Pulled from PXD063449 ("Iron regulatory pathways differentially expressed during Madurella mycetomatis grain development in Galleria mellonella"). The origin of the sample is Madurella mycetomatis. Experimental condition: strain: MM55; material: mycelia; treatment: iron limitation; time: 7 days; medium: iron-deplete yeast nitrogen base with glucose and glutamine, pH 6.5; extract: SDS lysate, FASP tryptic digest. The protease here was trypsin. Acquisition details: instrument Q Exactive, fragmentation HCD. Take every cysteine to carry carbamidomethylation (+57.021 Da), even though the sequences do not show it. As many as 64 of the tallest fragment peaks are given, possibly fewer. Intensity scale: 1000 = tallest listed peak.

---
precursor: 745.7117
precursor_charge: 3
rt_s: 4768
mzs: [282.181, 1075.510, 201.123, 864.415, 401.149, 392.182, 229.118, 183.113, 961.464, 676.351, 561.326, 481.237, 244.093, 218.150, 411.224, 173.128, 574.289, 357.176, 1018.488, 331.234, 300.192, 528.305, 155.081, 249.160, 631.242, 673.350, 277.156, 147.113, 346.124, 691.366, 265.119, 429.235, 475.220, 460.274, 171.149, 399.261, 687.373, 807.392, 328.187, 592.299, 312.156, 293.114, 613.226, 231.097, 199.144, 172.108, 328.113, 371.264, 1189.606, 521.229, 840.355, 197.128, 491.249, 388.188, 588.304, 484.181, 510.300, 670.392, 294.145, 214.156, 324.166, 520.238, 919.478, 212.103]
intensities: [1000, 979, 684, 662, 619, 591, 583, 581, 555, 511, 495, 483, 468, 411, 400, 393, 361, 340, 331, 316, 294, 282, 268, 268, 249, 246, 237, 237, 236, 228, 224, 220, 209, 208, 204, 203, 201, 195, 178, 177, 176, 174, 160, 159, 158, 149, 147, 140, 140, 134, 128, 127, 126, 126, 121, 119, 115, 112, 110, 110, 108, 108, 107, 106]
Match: VTVVEYLDQIGGPGMDTEIAK - 0.99
Bond coverage: 17 of 20
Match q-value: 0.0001
Protein match: Dihydrolipoyl dehydrogenase (MMYC01_204952, A0A175W4E2)
Neutral mass: 2234.113 Da
Peak annotations: 147.113: y1; 218.150: y2; 331.234: y3; 460.274: y4; 561.326: y5; 676.351: y6; 807.392: y7; 864.415: y8; 961.464: y9; 481.237: y9++; 1018.488: y10; 1075.510: y11; 201.123: b2; 300.192: b3; 399.261: b4; 528.305: b5; 691.366: b6; 919.478: b8; 183.113: b2-H2O; 282.181: b3-H2O; 673.350: b6-H2O; 173.128: a2; 371.264: a4; 155.081: GP internal; 171.149: VV-CO internal; 199.144: VV internal; 212.103: GGP internal; 229.118: VE internal; 231.097: TE internal; 244.093: DQ internal; 249.160: YL-CO internal; 265.119: EY-CO internal; 277.156: YL internal; 293.114: EY internal; 328.113: DTE-H2O internal; 328.187: VVE internal; 346.124: DTE internal; 357.176: LDQ internal; 392.182: VEY internal; 401.149: PGMD internal; 429.235: TVVE internal; 491.249: VVEY internal; 520.238: YLDQ internal; 631.242: PGMDTE internal